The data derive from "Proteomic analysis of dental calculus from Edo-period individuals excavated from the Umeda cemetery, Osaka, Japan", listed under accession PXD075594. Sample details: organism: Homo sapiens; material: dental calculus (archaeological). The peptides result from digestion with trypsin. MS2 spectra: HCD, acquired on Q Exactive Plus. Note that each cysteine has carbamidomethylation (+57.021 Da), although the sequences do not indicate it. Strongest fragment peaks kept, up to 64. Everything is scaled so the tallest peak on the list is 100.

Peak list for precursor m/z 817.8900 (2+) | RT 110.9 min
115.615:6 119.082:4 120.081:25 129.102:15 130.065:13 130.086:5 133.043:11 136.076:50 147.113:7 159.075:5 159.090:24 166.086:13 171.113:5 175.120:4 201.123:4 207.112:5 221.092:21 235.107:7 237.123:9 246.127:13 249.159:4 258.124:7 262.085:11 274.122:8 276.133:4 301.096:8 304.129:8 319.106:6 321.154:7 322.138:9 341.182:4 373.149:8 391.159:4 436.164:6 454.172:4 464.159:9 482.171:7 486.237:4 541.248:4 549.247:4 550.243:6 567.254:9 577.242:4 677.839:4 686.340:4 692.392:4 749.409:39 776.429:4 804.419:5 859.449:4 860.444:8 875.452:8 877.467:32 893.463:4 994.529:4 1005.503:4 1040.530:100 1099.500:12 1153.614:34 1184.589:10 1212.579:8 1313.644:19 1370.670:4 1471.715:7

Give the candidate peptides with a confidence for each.
YGTCIYQGRLWAF
Confidence in the match: secure, 99%

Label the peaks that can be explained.
166.086: y1+; 237.123: y2+; 692.392: y5+; 749.409: y6+; 877.467: y7+; 1040.530: y8+; 1153.614: y9+; 1313.644: y10+; 1471.715: y12+; 221.092: b2+; 322.138: b3+; 482.171: b4+; 1099.500: b9+; 1212.579: b10+; 860.444: y7-NH3+; 304.129: b3-H2O+; 464.159: b4-H2O+; 577.242: b5-H2O+; 541.248: b9-H2O++; 454.172: a4+; 1184.589: a10+; 159.075: int(GT); 246.127: int(CI-CO); 258.124: int(WA); 262.085: int(TC); 274.122: int(CI); 301.096: int(GTC-H2O); 319.106: int(GTC); 120.081: imm. F; 133.043: imm. C(cam); 136.076: imm. Y; 159.090: imm. W

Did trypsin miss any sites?
Cleavage did not occur after R9; the total is 1.

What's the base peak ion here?
m/z: 1040.530 | Ion: y8+ | Description: the last 8 residues (YQGRLWAF), charge 1+

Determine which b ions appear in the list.
b2, b3, b4, b9 and b10.

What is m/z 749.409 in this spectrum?
That peak, m/z 749.409, is y6+: the last 6 residues (GRLWAF), charge 1+.